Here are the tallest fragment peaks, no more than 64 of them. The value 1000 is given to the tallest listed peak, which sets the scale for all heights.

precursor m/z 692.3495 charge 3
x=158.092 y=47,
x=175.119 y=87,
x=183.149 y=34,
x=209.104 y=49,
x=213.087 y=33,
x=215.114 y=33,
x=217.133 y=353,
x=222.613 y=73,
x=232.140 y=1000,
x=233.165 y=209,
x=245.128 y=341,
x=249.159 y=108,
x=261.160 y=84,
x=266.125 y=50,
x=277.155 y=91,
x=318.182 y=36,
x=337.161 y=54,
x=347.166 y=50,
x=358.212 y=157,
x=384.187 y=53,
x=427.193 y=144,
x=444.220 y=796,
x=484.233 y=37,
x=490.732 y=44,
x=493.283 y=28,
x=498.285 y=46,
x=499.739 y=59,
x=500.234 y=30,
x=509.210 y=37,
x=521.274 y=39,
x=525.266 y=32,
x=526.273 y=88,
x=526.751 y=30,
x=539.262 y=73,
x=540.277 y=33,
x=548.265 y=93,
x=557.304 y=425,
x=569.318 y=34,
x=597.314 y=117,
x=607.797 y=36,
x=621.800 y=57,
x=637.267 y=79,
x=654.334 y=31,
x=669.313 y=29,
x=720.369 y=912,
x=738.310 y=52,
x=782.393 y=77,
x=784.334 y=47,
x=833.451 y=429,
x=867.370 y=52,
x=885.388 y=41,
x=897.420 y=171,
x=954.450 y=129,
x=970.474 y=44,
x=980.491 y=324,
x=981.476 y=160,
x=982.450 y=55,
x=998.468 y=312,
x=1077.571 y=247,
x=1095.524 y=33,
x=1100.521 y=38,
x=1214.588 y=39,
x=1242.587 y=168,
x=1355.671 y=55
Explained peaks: {"y1-NH3": 158.092, "y1": 175.119, "int(AH)": 209.104, "int(PD)": 213.087, "y2-NH3": 215.114, "int(PF-CO)": 217.133, "y4 2+": 222.613, "y2": 232.140, "a2": 233.165, "int(PF)": 245.128, "int(LY-CO)": 249.159, "b2": 261.160, "int(GAH)": 266.125, "int(LY)": 277.155, "b3": 318.182, "int(GAHA)": 337.161, "y3": 347.166, "int(PFL)": 358.212, "y4-NH3": 427.193, "y4": 444.220, "b10-H2O 2+": 490.732, "a5": 498.285, "b10 2+": 499.739, "int(PFLY)": 521.274, "b5": 526.273, "b11-H2O 2+": 539.262, "y5-NH3": 540.277, "b11 2+": 548.265, "y5": 557.304, "a6": 569.318, "b6": 597.314, "b12 2+": 621.800, "b7": 654.334, "y6": 720.369, "b8": 782.393, "y7": 833.451, "b9": 897.420, "a10": 970.474, "y18 2+": 981.476, "b10": 998.468, "y9": 1077.571, "b11": 1095.524, "a12": 1214.588, "b12": 1242.587, "b13": 1355.671}
Best match: LFGAHAGQDTPFLYLPDGR, probability 0.99
Mods: none
Molecular formula: C96H139N25O27
Calculated monoisotopic mass: 2074.0272 Da
Precursor error: -0.3 ppm
Intensity explained: 87%
Backbone bonds with an ion: 17 of 18
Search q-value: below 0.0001
Taxon: Ruegeria pomeroyi

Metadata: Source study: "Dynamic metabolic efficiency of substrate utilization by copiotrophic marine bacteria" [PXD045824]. Species listed for the study: Alteromonas macleodii and Ruegeria pomeroyi DSS-3. Sample details: strain: DSS-3; material: cells; medium: acetate. For digestion, trypsin was used. Measured on Orbitrap Fusion.